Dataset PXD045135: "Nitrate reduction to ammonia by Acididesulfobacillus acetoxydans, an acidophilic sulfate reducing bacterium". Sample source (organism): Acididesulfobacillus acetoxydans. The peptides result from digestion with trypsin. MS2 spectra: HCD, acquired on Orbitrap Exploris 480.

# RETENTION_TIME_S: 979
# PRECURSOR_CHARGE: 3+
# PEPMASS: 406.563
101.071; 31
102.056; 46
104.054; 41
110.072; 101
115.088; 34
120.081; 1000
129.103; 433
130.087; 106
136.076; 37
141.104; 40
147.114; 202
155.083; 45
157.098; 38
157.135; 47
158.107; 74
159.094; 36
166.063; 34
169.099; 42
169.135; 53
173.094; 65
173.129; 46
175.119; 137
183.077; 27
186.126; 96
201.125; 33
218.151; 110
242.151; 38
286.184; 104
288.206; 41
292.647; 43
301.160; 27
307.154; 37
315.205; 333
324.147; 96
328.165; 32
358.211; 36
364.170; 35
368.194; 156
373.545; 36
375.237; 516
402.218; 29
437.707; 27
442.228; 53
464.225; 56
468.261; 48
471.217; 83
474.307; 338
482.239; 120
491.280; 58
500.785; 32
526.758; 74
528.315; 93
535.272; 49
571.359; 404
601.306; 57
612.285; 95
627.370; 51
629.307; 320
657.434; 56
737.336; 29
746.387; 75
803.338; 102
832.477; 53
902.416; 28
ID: EAGKNFPVSLR
Probability correct: 0.99
Lower-ranked matches: n/a
Modified residues: none | Monoisotopic mass: 1216.6564 Da | Share of listed intensity explained: 52% | Cleavages seen: 6 of 10 | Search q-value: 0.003 | From protein: NADH oxidase (DEACI_0915, A0A8S0VW01) | Organism: Acididesulfobacillus acetoxydans | Order taken from the database: E1-K4, N5-F6
Labelled peaks: imm(F) 120.081, y3 375.237, y5 571.359, y4 474.307, b6-H2O 629.307, b4-H2O 368.194, y1 175.119, b5-H2O 482.239, y5(2+) 286.184, int(GK) 186.126, a2 173.094, y7 832.477, a1 102.056, int(SL-CO) 173.129, y2 288.206, y3-NH3 358.211, int(SL) 201.125, y9-NH3(2+) 500.785, b2-H2O 183.077